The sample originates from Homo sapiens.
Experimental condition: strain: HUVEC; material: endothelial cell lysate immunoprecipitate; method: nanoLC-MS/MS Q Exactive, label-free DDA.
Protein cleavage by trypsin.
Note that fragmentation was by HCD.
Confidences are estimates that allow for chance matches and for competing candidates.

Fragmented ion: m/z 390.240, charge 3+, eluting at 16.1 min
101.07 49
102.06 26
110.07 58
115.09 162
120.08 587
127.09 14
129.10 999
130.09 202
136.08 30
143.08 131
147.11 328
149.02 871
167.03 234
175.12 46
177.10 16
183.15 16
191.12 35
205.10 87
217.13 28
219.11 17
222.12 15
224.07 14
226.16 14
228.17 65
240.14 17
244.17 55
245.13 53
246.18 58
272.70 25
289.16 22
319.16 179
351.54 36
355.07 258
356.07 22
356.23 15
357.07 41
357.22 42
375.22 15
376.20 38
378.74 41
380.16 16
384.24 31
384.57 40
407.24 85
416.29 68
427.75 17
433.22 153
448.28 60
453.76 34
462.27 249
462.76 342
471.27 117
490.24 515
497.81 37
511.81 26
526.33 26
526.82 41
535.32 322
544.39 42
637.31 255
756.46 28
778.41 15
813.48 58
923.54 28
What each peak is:
mz,ion
101.07,imm Q
129.10,y1-H2O
130.09,y1-NH3
147.11,y1
228.17,b2
246.18,y2
272.70,y5^2+
356.23,b3
378.74,y7^2+
384.24,precursor-H2O^3+
407.24,y8^2+
416.29,y4
453.76,b9-NH3^2+
462.27,b9^2+
462.76,y9-NH3^2+
471.27,y9^2+
511.81,b10^2+
535.32,y10^2+
544.39,y5
756.46,y7
813.48,y8
923.54,b9
Hits:
1. VKQGPDKGLVK, probability 0.99
Elemental formula: C52H93N15O15; Theoretical neutral mass: 1167.6976 Da; Cleavages seen: 8 of 10; Protein match: Unconventional myosin-Ie (MYO1E, Q12965); Protein positions: 799-809; Observed mass: 1167.698 Da; Residues whose order the peaks leave open: P5-D6, G8-L9